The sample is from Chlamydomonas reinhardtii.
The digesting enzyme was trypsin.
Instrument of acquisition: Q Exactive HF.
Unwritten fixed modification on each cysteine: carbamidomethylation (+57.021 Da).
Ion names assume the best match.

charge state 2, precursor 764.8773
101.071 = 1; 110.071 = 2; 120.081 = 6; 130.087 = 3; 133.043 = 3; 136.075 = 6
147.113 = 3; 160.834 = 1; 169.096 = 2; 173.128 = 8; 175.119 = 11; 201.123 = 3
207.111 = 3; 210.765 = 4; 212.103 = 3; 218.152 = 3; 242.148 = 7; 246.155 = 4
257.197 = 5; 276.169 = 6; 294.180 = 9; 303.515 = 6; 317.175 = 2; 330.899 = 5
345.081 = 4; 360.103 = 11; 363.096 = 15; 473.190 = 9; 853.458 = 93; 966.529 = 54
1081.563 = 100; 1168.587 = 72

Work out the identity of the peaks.
y1 +R at 175.12; y2 +A at 246.16; y7 at 853.46; y8 +L at 966.53; y9 +D at 1081.56; y10 +S at 1168.59; b2 +TV at 201.12; a2 at 173.13; int CSD at 363.10; imm. F at 120.08; imm. C(cam) at 133.04; imm. Y at 136.08

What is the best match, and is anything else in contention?
TVCSDLSPFYLAR
Est. probability: 99%

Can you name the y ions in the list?
y1, y2, y7, y8, y9 and y10.

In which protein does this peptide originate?
Methyltransferase type 11 domain-containing protein (CHLRE_06g286350v5, A0A2K3DQ49), residues 400 to 412 (other genes whose proteins hold it: 1).

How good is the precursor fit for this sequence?
m/z calculated: 764.8769. Resulting error: +0.6 ppm.

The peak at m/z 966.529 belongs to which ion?
m/z: 966.529 | Ion: y8 | Description: the last 8 residues (LSPFYLAR), charge 1+